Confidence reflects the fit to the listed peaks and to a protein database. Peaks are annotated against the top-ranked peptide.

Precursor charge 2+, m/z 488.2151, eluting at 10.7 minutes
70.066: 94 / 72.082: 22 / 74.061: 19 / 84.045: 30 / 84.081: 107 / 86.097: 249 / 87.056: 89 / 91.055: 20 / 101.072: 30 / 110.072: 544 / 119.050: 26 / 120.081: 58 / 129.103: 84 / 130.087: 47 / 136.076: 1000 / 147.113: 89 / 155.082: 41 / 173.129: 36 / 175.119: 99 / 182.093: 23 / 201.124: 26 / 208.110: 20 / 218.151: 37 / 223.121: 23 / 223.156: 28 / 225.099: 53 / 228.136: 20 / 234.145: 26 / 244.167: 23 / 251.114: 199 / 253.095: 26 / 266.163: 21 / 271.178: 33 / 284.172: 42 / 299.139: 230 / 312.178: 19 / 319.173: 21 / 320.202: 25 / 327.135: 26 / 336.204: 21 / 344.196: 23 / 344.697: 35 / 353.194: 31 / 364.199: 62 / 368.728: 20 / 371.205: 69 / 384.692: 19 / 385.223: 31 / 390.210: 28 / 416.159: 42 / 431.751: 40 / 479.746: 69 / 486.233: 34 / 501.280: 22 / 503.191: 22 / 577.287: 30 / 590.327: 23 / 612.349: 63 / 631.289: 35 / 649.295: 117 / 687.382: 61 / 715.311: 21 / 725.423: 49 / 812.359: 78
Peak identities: 84.08: imm K-17; 110.07: imm H; 129.10: y(1)-18; 130.09: y(1)-17; 136.08: imm Y; 147.11: y(1); 225.10: HS internal; 234.15: y(2); 253.10: DH internal; 299.14: a(2); 327.14: b(2); 353.19: y(3)-18; 371.21: y(3); 416.16: YDH internal; 486.23: y(4); 503.19: YDHS internal; 631.29: y(5)-18; 649.30: y(5); 812.36: y(6)
First choice: YYYDHSK 99%
Elemental formula: C46H58N10O14; Calculated monoisotopic mass: 974.4134 Da; Intensity explained: 57%; Backbone bonds with an ion: 6 of 6; Neutral mass: 974.416 Da

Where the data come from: Proteolytic enzyme: trypsin. Dissociation method: HCD.